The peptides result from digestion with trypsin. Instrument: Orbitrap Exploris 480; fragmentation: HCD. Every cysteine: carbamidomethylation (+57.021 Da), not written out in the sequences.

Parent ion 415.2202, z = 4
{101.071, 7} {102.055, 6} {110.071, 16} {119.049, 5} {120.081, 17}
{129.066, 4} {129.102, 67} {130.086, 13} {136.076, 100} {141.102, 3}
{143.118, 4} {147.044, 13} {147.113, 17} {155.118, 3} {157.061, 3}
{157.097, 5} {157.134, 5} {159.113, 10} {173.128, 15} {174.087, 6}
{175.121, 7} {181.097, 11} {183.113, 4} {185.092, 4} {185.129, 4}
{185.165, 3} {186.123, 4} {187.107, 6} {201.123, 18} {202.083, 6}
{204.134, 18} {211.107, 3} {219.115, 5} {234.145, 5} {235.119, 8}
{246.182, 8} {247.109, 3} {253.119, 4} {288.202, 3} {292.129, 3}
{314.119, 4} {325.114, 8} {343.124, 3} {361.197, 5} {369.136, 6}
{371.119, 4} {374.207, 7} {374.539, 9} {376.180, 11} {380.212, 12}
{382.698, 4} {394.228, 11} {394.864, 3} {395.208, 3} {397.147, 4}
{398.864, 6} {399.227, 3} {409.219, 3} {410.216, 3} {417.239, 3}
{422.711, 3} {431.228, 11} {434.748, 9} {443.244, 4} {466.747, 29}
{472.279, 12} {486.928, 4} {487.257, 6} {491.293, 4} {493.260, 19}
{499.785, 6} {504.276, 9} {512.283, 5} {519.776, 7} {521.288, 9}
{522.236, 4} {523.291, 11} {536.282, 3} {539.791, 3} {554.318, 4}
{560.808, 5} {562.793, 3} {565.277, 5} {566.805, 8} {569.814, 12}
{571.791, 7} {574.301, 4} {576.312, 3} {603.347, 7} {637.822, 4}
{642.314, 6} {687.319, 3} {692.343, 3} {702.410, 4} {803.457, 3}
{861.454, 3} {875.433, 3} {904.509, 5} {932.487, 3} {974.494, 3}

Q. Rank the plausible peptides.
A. YQDLPHTTVVKGDGK
Estimated confidence: 0.99

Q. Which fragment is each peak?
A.
* 101.07 = imm(Q)
* 110.07 = imm(H)
* 129.10 = y1-H2O
* 130.09 = y1-NH3
* 136.08 = imm(Y)
* 147.11 = y1
* 186.12 = y2-H2O
* 187.11 = y2-NH3
* 204.13 = y2
* 292.13 = b2
* 376.18 = y4
* 380.21 = y11+++
* 504.28 = y5
* 512.28 = y10-H2O++
* 521.29 = y10++
* 536.28 = internal-PHTTV
* 560.81 = y11-H2O++
* 569.81 = y11++
* 603.35 = y6
* 702.41 = y7
* 803.46 = y8
* 904.51 = y9

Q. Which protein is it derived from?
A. Ribonuclease HII (rnhB, A0A6N2X2F1, Bacteroides intestinalis), residues 115 to 129.